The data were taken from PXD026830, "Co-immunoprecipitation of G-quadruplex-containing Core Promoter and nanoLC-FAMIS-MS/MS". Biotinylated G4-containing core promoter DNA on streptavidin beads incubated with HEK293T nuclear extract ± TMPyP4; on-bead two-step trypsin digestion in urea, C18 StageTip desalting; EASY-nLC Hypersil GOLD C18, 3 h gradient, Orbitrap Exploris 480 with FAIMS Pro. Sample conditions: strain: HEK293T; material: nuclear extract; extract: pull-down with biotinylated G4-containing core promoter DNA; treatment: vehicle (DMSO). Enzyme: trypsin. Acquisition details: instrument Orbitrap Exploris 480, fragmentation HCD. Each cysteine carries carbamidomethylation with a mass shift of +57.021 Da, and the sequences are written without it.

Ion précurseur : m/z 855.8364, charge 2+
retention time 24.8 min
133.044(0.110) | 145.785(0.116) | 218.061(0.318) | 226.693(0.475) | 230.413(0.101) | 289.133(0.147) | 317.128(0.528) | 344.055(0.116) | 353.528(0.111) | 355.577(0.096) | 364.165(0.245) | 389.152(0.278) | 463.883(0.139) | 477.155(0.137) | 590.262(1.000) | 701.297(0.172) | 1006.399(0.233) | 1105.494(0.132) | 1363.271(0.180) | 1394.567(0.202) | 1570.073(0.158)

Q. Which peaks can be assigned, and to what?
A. 133.04 -> a_1 | 218.06 -> b_2 | 289.13 -> a_3 | 317.13 -> b_3 | 364.17 -> y_3 | 389.15 -> internal-VCE | 477.16 -> b_4 | 590.26 -> y_5 | 701.30 -> y_6-NH3 | 1006.40 -> y_8 | 1105.49 -> y_9 | 1394.57 -> y_11

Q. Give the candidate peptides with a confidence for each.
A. CGVCEVCQQPECGK 0.99

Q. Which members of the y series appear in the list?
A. y3, y5, y8, y9 and y11.

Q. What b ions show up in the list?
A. b2, b3 and b4.